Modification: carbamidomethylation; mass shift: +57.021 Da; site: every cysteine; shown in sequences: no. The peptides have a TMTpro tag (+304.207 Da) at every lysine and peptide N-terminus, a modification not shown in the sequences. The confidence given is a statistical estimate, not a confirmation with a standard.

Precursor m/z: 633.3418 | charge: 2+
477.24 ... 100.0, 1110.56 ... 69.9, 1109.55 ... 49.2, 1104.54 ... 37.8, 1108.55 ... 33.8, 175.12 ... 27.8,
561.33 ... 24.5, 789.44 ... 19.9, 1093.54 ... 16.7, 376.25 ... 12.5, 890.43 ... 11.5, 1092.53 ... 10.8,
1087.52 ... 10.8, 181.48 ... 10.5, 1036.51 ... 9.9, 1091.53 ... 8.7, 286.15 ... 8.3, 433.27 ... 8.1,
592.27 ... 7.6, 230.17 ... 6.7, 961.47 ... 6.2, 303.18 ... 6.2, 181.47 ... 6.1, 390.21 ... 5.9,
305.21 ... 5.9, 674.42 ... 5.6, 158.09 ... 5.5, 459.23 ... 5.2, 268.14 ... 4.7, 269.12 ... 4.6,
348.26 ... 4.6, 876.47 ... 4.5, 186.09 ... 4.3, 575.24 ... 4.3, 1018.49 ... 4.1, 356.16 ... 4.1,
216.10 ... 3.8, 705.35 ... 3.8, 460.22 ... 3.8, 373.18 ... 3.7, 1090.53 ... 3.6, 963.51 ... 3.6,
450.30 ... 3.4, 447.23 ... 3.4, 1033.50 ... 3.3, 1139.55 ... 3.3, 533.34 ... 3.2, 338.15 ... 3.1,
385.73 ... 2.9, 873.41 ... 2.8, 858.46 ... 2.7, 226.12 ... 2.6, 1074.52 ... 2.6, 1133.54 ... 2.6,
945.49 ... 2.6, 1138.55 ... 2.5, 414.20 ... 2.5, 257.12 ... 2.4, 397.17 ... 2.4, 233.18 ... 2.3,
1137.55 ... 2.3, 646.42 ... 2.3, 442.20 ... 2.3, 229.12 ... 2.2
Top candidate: AGQLDSSQR (0.99)
Modified residues: only the fixed ones | Calculated mass: 1264.6696 Da | Precursor error: -0.5 ppm | Intensity explained: 48% | Bond coverage: 8 of 8 | Source protein: Neuron navigator 1 (Nav1, Q8CH77) | Protein's organism: Mus musculus | Neutral mass: 1264.669 Da | Order not shown by the fragments: none
Peak labels: {"175.12": "y1", "303.18": "y2", "390.21": "y3", "477.24": "y4", "592.27": "y5", "705.35": "y6", "890.43": "y8", "376.25": "b1", "433.27": "b2", "561.33": "b3", "674.42": "b4", "789.44": "b5", "876.47": "b6", "963.51": "b7", "158.09": "y1-NH3", "286.15": "y2-NH3", "373.18": "y3-NH3", "459.23": "y4-H2O", "460.22": "y4-NH3", "575.24": "y5-NH3", "873.41": "y8-NH3", "858.46": "b6-H2O", "945.49": "b7-H2O", "348.26": "a1", "533.34": "a3", "646.42": "a4", "186.09": "int GQ", "216.10": "int SQ", "229.12": "int LD", "414.20": "int GQLD", "305.21": "intact tag"}

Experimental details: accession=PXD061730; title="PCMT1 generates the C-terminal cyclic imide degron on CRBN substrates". The study's record names Homo sapiens and Mus musculus. Experimental condition: run type: fraction series; material: hippocampus; tmt channels: wild type and Crbn knockout mice (4 each); fraction: 14. The protease used was trypsin. Acquired on Orbitrap Eclipse with HCD.